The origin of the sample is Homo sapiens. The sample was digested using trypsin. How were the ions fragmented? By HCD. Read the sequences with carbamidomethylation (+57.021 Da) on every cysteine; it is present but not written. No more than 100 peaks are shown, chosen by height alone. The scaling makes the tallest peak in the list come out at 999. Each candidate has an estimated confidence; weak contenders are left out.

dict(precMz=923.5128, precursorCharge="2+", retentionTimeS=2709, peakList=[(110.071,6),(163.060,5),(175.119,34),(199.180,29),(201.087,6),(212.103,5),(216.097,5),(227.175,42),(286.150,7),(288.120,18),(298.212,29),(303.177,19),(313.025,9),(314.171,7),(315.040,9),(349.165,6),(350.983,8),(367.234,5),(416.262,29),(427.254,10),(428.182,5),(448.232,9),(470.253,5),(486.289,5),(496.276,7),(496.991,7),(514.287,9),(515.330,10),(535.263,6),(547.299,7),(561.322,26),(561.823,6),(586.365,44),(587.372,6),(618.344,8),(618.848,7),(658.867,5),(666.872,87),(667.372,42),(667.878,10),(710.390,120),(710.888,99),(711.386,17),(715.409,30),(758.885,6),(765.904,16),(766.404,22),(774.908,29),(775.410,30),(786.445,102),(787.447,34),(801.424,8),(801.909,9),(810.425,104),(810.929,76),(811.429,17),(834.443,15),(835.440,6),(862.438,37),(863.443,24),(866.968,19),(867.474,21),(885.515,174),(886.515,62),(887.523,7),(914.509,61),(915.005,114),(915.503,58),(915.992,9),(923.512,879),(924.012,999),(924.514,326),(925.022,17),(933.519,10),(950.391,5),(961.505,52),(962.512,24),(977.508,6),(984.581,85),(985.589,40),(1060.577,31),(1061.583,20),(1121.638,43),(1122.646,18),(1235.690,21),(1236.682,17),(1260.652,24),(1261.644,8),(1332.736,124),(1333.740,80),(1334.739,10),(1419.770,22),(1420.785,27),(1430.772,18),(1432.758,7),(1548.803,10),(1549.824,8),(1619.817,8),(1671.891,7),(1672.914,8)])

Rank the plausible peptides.
LLAESPNHVVAEAVIQR (high, 99%)

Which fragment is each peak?
ion	m/z
p 2+ iso1	924.012
p 2+	923.512
p 2+ iso2	924.514
y8	885.515
y12	1332.736
y13 2+	710.390
p-NH3 2+	915.005
y15 2+	810.425
y7	786.445
y13 2+ iso1	710.888
y12 2+	666.872
y9	984.581
y12 iso1	1333.740
y15 2+ iso1	810.929
y8 iso1	886.515
p-H2O 2+	914.509
p-NH3 2+ iso1	915.503
b9	961.505
y5	586.365
y10	1121.638
b2	227.175
y12 2+ iso1	667.372
y9 iso1	985.589
b8	862.438
y7 iso1	787.447
y1	175.119
b10	1060.577
y14 2+ iso1	775.410
y6	715.409
y3	416.262
y14 2+	774.908
a2	199.180
b3	298.212
y13 iso1	1420.785
y10 2+	561.322
b9 iso1	962.512
b12	1260.652
b8 iso1	863.443
y13	1419.770
y14-H2O 2+ iso1	766.404
y16 2+ iso1	867.474
y11	1235.690
b10 iso1	1061.583
y16 2+	866.968
y2	303.177
y10 iso1	1122.646
internal-AES	288.120
b14	1430.772
y15 2+ iso2	811.429
p 2+ iso3	925.022
y13 2+ iso2	711.386
y14-H2O 2+	765.904
a8	834.443
a9	933.519
b4	427.254
y14	1548.803
y4	515.330
y12 2+ iso2	667.878
y12 iso2	1334.739
b5	514.287
internal-PNHV	448.232
y15-NH3 2+	801.909
y11 2+	618.344
y15-H2O 2+	801.424
y11 2+ iso1	618.848
b5-H2O	496.276
y8 iso2	887.523
b16	1671.891
y2-NH3	286.150
internal-LAE	314.171
internal-PNHVV	547.299
y5 iso1	587.372
internal-AE	201.087
y10 2+ iso1	561.823
imm(H)	110.071
a8 iso1	835.440
a5	486.289
internal-PN	212.103

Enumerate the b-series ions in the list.
b2, b3, b4, b5, b8, b9, b10, b12, b14 and b16.

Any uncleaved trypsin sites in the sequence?
Missed sites: 0.